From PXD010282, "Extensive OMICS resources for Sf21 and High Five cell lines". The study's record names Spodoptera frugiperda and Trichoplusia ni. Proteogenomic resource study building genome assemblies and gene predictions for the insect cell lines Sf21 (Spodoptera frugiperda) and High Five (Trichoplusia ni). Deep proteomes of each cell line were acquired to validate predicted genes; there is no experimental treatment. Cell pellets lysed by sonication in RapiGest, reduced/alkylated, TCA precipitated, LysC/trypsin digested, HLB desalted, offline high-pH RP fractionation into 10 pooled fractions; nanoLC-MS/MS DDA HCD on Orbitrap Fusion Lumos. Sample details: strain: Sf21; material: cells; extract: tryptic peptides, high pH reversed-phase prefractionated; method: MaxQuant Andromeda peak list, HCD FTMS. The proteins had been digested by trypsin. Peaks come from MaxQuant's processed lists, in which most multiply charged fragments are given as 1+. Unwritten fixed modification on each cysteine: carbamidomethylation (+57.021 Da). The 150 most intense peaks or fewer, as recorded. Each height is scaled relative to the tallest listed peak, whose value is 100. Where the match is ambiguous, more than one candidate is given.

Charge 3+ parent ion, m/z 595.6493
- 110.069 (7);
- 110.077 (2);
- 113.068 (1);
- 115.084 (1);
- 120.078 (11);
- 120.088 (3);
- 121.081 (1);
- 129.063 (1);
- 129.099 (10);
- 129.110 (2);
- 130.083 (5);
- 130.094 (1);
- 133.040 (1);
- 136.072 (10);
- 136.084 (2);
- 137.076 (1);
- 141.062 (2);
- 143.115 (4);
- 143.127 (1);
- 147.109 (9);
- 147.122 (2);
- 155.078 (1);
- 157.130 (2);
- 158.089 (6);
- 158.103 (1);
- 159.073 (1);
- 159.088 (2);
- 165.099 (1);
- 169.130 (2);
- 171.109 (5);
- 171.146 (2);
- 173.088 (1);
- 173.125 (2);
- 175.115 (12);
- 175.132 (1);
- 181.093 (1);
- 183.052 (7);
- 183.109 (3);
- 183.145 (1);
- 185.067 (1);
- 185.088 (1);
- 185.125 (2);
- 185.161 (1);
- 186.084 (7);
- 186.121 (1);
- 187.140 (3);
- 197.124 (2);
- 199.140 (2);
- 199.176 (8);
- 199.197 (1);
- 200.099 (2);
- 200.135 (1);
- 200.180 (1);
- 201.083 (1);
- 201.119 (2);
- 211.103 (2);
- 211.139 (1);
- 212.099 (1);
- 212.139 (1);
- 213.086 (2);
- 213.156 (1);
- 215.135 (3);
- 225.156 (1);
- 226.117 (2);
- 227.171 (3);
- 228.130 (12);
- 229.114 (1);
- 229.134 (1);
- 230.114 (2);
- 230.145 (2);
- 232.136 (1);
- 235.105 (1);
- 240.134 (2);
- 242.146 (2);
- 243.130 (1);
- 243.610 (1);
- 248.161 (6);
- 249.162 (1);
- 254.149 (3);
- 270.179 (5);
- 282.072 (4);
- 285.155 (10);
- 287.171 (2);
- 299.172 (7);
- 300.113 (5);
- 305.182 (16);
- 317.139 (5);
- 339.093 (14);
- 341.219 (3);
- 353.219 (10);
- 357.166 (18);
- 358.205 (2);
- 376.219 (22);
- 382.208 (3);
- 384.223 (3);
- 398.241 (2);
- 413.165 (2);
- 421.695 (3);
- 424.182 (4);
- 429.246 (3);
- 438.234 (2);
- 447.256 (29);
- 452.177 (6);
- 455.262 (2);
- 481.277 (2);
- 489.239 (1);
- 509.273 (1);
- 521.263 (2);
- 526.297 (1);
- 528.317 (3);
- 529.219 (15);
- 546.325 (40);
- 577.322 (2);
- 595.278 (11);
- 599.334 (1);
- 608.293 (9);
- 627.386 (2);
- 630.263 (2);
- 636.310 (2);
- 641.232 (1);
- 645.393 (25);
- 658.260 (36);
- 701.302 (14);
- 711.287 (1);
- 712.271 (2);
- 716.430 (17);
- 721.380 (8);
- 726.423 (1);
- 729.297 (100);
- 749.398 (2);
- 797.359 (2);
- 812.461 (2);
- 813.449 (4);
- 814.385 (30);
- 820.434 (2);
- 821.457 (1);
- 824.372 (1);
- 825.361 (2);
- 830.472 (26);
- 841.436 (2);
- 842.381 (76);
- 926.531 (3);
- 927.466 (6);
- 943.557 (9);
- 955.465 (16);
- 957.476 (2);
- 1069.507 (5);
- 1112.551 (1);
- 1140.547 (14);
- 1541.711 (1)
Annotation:
248.161  y2 +TK
305.182  y3 +G
376.219  y4 +A
447.256  y5 +A
546.325  y6 +V
645.393  y7 +V
716.430  y8 +A
830.472  y9 +N
943.557  y10 +L
317.139  b2 +CR
159.073  b2(2+)
529.219  b4 +PD
658.260  b5 +E
729.297  b6 +A
842.381  b7 +I
421.695  b7(2+)
955.465  b8 +L
1069.507  b9 +N
1140.547  b10 +A
287.171  y3-18
358.205  y4-18
429.246  y5-18
528.317  y6-18
627.386  y7-18
812.461  y9-18
813.449  y9-17
926.531  y10-17
300.113  b2-17
641.232  b5-17
711.287  b6-18
712.271  b6-17
824.372  b7-18
825.361  b7-17
630.263  a5
701.302  a6
814.385  a7
927.466  a8
1112.551  a10
213.086  PD internal
230.114  AGT internal
270.179  AVV internal
285.155  NAV internal
299.172  LNA internal
341.219  ILN internal
384.223  NAVV internal
398.241  LNAV internal
413.165  PDEA internal
249.162  y2 M+1
Proposed peptide: CRPDEAILNAVVAAGTK [99%]
Chemical formula: C75H129N23O25S
Matched intensity: 64%
Bond coverage: 13 of 16
Protein's organism: Spodoptera frugiperda